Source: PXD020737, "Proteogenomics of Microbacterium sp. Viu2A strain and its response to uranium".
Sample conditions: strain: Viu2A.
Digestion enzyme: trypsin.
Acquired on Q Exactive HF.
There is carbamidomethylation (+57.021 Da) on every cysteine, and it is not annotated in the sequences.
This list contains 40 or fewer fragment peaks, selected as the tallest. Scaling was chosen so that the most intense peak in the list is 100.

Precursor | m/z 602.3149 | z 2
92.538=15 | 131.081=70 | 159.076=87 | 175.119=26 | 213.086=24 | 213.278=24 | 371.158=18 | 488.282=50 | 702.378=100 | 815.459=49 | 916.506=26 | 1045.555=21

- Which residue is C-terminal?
  Arginine (R).

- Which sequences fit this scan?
  SAETIVDALER (0.99)

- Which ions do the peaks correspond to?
  131.081 = a_2; 159.076 = b_2; 175.119 = y_1; 371.158 = b_4-H2O; 488.282 = y_4; 702.378 = y_6; 815.459 = y_7; 916.506 = y_8; 1045.555 = y_9

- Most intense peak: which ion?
  The peak at m/z 702.378 belongs to y_6, i.e. the last 6 residues (VDALER), charge 1+.

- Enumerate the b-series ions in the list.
  b2.

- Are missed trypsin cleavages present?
  Missed sites: 0.